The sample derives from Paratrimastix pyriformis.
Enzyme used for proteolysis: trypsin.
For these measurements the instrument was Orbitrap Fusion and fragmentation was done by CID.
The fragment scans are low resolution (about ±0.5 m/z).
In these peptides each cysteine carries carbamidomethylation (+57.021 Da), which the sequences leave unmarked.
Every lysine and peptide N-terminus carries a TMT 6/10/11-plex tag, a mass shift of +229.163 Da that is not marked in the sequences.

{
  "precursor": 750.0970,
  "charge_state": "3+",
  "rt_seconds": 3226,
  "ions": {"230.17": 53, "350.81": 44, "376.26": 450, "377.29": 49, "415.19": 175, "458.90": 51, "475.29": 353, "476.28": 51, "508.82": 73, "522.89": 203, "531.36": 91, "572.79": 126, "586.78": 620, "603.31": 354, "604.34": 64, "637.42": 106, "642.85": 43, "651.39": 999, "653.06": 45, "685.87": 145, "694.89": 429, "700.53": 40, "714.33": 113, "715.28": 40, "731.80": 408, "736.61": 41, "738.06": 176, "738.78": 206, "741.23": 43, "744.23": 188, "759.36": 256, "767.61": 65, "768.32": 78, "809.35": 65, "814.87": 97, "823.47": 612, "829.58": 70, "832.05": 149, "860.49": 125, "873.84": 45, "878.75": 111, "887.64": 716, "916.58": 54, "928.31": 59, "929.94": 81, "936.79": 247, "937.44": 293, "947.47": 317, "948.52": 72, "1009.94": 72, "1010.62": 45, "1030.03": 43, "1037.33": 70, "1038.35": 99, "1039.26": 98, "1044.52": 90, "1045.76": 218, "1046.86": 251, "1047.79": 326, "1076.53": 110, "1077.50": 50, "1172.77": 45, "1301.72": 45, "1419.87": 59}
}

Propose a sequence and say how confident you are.
KLESQQESEQQVK
Match confidence: secure, 99%
Close rivals: none

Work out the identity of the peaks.
y1 376.26
y2 475.29
y3 603.31
y5 860.49
y6 947.47
y7 1076.53
b2 700.53
b2^2 350.81
b3 829.58
b3^2 415.19
b4 916.58
b4^2 458.90
b5 1044.52
b5^2 522.89
b6 1172.77
b6^2 586.78
b7 1301.72
b7^2 651.39
b8^2 694.89
b9^2 759.36
b10^2 823.47
b11^2 887.64
b12^2 937.44
y4-NH3 714.33
b8-H2O^2 685.87
b10-NH3^2 or b10-H2O^2 814.87
b11-H2O^2 or b11-NH3^2 878.75
precursor-H2O^3 744.23
y1 iso1 377.29
y2 iso1 476.28
y3 iso1 604.34
y4-NH3 iso1 715.28
y6 iso1 948.52
y7 iso1 1077.50

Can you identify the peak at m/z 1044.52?
The m/z 1044.52 peak is b5, meaning the first 5 residues (KLESQ), charge 1+.